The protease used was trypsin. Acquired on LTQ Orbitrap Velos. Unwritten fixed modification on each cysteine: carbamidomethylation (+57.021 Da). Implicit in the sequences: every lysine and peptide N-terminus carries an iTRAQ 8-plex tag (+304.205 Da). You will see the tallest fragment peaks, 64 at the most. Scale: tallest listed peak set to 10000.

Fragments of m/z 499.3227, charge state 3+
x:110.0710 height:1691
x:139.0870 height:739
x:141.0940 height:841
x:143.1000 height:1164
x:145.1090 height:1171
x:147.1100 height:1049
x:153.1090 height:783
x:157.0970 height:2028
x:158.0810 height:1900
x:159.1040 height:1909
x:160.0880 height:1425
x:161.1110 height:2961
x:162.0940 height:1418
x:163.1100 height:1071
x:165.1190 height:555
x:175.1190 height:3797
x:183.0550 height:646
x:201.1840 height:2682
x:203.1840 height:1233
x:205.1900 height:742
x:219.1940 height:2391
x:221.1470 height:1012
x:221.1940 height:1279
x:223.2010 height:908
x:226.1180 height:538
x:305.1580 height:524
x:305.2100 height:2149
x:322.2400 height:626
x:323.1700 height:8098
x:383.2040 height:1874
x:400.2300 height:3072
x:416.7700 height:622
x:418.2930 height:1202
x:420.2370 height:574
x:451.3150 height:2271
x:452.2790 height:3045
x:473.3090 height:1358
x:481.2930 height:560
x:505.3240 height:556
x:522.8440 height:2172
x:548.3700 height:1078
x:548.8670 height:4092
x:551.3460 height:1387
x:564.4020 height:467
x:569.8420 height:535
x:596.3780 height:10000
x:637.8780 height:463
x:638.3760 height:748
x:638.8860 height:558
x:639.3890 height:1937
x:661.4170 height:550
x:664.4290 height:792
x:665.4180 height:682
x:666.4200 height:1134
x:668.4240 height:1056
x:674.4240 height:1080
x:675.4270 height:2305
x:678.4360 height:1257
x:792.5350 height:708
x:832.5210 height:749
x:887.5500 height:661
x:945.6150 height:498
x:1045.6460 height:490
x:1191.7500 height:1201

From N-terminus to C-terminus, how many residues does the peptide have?
7 residues long.

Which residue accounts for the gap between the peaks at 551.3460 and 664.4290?
The observed gap, 113.0830, agrees with the residue mass of leucine or isoleucine (L/I), 113.0841.

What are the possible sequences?
#1 FVLKPQR: 0.95

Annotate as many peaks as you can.
175.1190 [y1], 305.2100 [intact tag], 383.2040 [y3-NH3], 400.2300 [y3], 416.7700 [y4^2], 452.2790 [b1], 473.3090 [y5^2], 522.8440 [y6^2], 548.8670 [b4^2], 551.3460 [b2], 661.4170 [b6^2], 664.4290 [b3], 832.5210 [y4], 945.6150 [y5]

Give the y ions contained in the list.
y1, y3, y4, y5 and y6.